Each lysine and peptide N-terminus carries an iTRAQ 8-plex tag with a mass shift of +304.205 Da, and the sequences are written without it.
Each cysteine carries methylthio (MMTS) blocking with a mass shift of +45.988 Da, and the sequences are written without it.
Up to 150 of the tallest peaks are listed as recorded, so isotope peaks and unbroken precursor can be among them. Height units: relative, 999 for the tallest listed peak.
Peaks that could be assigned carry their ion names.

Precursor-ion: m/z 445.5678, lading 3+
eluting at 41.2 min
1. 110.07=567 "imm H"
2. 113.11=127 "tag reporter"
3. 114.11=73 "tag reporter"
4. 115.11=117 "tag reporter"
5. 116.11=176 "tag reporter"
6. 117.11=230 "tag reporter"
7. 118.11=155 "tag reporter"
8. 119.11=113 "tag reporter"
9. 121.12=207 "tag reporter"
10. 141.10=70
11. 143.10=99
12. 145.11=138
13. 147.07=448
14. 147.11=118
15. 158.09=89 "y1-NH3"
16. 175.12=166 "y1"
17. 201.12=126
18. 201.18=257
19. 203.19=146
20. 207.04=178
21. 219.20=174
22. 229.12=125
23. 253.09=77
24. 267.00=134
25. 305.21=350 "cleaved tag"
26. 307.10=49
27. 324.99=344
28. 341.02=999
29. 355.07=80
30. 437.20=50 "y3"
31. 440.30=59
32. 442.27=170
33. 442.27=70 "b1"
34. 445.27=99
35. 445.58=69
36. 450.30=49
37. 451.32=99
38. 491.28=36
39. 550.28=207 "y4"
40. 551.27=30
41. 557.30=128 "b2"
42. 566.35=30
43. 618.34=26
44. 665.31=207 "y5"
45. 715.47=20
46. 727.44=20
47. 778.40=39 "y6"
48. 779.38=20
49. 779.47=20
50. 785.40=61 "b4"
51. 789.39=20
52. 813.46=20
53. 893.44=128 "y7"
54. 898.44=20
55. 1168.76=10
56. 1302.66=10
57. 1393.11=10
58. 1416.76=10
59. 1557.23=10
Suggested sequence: HDLDLICR 0.99
PTMs: only the fixed ones; Molecular formula: C49[13C]7H95N16[15N]O16S2; Calculated monoisotopic mass: 1333.6789 Da; Precursor mass error: +2.0 ppm

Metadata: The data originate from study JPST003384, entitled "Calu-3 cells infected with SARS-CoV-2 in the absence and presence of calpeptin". Sample origin: Homo sapiens. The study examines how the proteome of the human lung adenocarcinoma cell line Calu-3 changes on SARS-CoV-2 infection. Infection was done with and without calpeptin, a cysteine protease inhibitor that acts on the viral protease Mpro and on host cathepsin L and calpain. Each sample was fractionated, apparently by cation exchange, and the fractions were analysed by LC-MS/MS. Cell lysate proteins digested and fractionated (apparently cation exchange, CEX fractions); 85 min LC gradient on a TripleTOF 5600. Recorded for this sample: strain: Calu-3; material: cells. Proteolysis: trypsin. Instrument = TripleTOF 5600.